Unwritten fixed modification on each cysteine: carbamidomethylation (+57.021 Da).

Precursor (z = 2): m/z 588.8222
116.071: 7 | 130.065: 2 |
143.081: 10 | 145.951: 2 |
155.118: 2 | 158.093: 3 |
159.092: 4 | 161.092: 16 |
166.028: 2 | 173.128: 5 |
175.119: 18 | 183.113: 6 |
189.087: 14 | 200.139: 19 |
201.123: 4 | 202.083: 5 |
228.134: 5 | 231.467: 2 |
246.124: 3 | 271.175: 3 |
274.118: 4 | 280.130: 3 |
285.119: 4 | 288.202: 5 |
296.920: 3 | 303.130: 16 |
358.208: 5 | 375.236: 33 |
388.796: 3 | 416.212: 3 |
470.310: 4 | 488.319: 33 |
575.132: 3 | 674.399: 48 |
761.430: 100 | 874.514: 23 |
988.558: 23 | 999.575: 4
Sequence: TSNLSWISIR
Probability correct: 99%
Modified residues: none; Chemical formula: C52H85N15O16; Monoisotopic mass: 1175.6299 Da; Mass error: -0.0 ppm; Share of listed intensity explained: 91%; Backbone bonds with an ion: 8 of 9; Protein match: Melanopsin (OPN4, Q9UHM6); Position in protein: 397-406; Protein's organism: Homo sapiens; Neutral mass: 1175.630 Da; Residues whose order the peaks leave open: T1-S2
Peak labels:
158.093 y1-NH3
159.092 W immonium
161.092 a2
173.128 LS-CO internal
175.119 y1
183.113 LS-H2O internal
189.087 b2
200.139 NL-CO internal
201.123 LS internal
202.083 SN internal
228.134 NL internal
246.124 SW-CO internal
271.175 y2-NH3
274.118 SW internal
285.119 b3-H2O
288.202 y2
303.130 b3
358.208 y3-NH3
375.236 y3
416.212 b4
470.310 y4-H2O
488.319 y4
674.399 y5
761.430 y6
874.514 y7
988.558 y8

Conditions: Derived from Homo sapiens. Fragmentation mode: HCD.